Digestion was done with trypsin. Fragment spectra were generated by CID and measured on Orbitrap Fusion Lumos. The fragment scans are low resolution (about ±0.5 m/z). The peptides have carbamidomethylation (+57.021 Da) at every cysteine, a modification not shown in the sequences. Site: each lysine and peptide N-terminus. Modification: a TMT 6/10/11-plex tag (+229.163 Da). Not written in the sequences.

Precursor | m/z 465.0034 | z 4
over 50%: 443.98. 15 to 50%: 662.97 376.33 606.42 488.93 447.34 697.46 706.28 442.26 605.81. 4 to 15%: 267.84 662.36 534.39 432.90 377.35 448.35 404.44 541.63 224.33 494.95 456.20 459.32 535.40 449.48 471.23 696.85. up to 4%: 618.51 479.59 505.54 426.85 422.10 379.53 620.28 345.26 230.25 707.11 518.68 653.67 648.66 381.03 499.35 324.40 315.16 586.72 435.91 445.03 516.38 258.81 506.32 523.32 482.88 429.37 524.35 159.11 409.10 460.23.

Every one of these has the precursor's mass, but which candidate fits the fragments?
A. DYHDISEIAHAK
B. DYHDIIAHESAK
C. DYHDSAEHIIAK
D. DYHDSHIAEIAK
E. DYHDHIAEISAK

Best fit: E
Totals of matched b and y ions: 11 for A, 16 for B, 14 for C, 12 for D and 19 for E.

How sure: high
Annotated peaks: [(224.33, "y2++"), (267.84, "y3++"), (324.40, "y4++"), (345.26, "b1"), (376.33, "y1"), (377.35, "y1 isotope"), (404.44, "b8+++"), (442.26, "b9+++"), (447.34, "y2"), (448.35, "y2 isotope"), (534.39, "y3"), (535.40, "y3 isotope"), (541.63, "b7++"), (605.81, "b8++"), (662.36, "b9++"), (706.28, "b10++")]